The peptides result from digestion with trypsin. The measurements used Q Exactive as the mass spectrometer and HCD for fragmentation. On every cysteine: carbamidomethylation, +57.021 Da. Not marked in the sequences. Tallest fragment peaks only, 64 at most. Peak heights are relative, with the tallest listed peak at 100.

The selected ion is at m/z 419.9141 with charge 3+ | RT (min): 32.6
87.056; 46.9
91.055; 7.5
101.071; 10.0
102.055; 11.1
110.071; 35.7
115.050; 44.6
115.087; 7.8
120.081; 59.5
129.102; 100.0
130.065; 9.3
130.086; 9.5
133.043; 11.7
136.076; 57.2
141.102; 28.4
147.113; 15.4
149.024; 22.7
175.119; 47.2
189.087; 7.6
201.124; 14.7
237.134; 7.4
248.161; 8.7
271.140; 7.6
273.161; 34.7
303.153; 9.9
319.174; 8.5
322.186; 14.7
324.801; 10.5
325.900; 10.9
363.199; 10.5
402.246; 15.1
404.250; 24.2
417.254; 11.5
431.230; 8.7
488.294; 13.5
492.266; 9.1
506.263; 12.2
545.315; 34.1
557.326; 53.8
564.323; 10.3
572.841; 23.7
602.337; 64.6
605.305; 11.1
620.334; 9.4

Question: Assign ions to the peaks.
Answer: 602.337 y5+, 557.326 b5+, 175.119 y1+, 273.161 y4++, 545.315 y4+, 488.294 y3+, 417.254 y2+

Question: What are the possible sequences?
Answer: KLSIDVGGAK(+114.04)R
Reliability: near certain
Other candidates: none in contention